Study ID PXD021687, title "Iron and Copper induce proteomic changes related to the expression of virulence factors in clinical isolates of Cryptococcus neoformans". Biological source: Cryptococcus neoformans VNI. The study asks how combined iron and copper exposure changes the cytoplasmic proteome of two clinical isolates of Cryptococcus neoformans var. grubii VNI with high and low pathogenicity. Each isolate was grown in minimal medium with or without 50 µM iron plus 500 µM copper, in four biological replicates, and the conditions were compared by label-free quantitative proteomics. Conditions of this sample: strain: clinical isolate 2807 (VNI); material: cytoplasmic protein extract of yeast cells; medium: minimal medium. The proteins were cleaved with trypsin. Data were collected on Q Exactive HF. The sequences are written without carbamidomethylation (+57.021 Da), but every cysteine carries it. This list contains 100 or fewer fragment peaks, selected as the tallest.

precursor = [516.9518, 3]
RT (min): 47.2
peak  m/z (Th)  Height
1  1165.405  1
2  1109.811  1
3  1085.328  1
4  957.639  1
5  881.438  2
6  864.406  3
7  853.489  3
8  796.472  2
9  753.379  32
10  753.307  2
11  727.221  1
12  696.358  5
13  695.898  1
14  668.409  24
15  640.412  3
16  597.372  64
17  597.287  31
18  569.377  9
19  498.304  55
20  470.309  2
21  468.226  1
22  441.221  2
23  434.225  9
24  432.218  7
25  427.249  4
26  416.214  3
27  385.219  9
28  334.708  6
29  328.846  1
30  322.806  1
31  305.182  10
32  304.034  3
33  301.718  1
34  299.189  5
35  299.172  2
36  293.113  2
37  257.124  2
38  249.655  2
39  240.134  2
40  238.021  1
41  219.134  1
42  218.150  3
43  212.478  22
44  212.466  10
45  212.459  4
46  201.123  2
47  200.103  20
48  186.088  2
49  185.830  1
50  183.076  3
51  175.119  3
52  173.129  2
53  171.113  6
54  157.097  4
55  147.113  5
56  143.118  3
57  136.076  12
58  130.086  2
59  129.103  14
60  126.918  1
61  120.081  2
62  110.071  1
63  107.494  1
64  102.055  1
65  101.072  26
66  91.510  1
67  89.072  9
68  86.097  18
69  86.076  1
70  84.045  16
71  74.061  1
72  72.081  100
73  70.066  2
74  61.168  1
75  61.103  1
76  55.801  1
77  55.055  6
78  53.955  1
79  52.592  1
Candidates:
1. REVIVAQGVYESAK - confident
PTMs: none; Theoretical neutral mass: 1547.8308 Da; Precursor error: +1.8 ppm; Bonds covered: 11 of 13; Protein match: Glucose-methanol-choline oxidoreductase (CNAG_05258, J9VS38); Specificity: one end was not made by the enzyme; Residues the ladder does not order: R1-V3
Marked peaks: 72.08 V immonium, 74.06 y(1)²⁺, 84.05 E-H2O immonium, 86.10 L/I immonium, 101.07 Q immonium, 102.06 E immonium, 129.10 y(1)-H2O, 130.09 y(1)-NH3, 136.08 Y immonium, 143.12 internal VA-CO, 147.11 y(1), 157.10 internal GV, 171.11 internal VA, 186.09 internal QG, 200.10 internal AQ, 201.12 y(2)-NH3, 218.15 y(2), 249.66 b(4)²⁺, 257.12 internal AQG, 293.11 internal YE, 299.17 internal VAQ, 299.19 b(5)²⁺, 305.18 y(3), 334.71 b(6)²⁺, 385.22 b(3), 416.21 y(4)-H2O, 427.25 b(8)²⁺, 432.22 y(8)-H2O²⁺, 434.23 y(4), 441.22 y(8)²⁺, 468.23 y(9)-NH3²⁺, 470.31 a(4), 498.30 b(4), 569.38 a(5), 597.29 y(5), 597.37 b(5), 640.41 a(6), 668.41 b(6), 696.36 y(6), 753.38 y(7), 796.47 b(7), 853.49 b(8), 864.41 y(8)-NH3, 881.44 y(8)